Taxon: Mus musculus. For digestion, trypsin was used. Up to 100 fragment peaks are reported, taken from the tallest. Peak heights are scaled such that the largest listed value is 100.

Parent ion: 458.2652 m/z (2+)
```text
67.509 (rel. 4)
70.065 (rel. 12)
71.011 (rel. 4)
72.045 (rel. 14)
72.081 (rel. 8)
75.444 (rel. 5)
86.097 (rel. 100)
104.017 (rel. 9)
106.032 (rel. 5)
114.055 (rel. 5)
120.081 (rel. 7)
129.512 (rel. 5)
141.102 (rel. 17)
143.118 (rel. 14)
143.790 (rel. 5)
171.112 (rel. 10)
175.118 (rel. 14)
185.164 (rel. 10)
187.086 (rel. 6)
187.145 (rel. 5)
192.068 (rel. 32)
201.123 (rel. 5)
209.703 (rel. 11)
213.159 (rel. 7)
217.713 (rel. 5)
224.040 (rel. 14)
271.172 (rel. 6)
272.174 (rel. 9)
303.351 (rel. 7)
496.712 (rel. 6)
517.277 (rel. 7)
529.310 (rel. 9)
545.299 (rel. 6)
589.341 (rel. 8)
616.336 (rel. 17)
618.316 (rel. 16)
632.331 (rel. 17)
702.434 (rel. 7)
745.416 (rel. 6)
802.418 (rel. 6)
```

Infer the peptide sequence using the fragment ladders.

Converting the precursor at m/z 458.2652 (2+) to neutral mass gives 914.516 Da.

For the y series, read from the C-terminus and start from water plus a proton (19.018):
y1 175.118: +156.100 = R
y2 272.174: +97.056 = P
y? 632.331: +360.157 = a gap that this step does not resolve
y? 745.416: +113.085 = L/I
The last y ion falls 170.11 short of MH+, which corresponds to a gap consistent with A + V, or G + L/I

b ladder, read from the N-terminal end, beginning with a proton (1.007):
b2 171.112: +170.105 = a gap consistent with A + V, or G + L/I
b? 545.299: +374.187 = a gap that this step does not resolve
Delta (MH+ - H2O - last b): 352.21 = a gap that this step does not resolve

Joining the ladders at b 545.299 and y 632.331: 261.10 = a gap consistent with F + N
Joining the ladders at b 545.299 and y 272.174: 99.06 = V

Partial sequence: <170.105>L<261.10>VPR. Read L as L or I.

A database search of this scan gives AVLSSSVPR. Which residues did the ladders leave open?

170.105: AV, 170.106 by calculation
261.10: SSS, 261.096 by calculation
Peptide mass: 914.519 Da (calculated).

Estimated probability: 99%
Identified fragments: imm L/I 86.097 | y_6 632.331 | y_1 175.118 | a_2 143.118 | imm P 70.065 | b_2 171.112 | internal-VL-CO 185.164 | y_2 272.174 | imm V 72.081 | internal-VL 213.159 | b_6 545.299 | y_7 745.416 | internal-LS 201.123